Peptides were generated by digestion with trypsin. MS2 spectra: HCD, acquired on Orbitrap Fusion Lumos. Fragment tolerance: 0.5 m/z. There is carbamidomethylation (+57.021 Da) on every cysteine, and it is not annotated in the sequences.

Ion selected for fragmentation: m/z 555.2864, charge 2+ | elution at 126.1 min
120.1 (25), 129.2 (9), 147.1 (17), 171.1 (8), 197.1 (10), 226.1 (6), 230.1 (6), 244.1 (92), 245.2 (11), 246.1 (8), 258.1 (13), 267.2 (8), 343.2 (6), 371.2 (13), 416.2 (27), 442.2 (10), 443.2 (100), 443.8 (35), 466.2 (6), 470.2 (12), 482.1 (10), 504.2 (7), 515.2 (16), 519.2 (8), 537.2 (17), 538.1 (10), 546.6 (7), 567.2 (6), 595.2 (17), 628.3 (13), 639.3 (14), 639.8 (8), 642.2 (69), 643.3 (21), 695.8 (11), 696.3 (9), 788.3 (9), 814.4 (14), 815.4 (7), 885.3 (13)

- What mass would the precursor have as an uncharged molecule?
  1108.558 Da = 2 × (m/z − 1.00728).

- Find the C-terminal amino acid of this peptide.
  Lysine (K).

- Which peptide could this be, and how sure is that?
  (-17.03)-QLPCLVGDPK [very strong]

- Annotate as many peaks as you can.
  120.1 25 ?
129.2 9 ?
147.1 17 y1
171.1 8 ?
197.1 10 a2
226.1 6 y2-H2O
230.1 6 ?
244.1 92 y2
245.2 11 ?
246.1 8 ?
258.1 13 y5²⁺
267.2 8 ?
343.2 6 ?
371.2 13 ?
416.2 27 y4
442.2 10 ?
443.2 100 y8²⁺
443.8 35 ?
466.2 6 ?
470.2 12 ?
482.1 10 b4
504.2 7 ?
515.2 16 y5
519.2 8 ?
537.2 17 ?
538.1 10 ?
546.6 7 ?
567.2 6 a5
595.2 17 b5
628.3 13 y6
639.3 14 ?
639.8 8 ?
642.2 69 ?
643.3 21 ?
695.8 11 ?
696.3 9 ?
788.3 9 y7
814.4 14 ?
815.4 7 ?
885.3 13 y8

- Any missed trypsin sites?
  Count: 0.

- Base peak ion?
  m/z: 443.2 | Ion: y8²⁺ | Description: the last 8 residues (PCLVGDPK), charge 2+

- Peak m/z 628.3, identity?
  The ion y6 accounts for m/z 628.3: the last 6 residues (LVGDPK), charge 1+.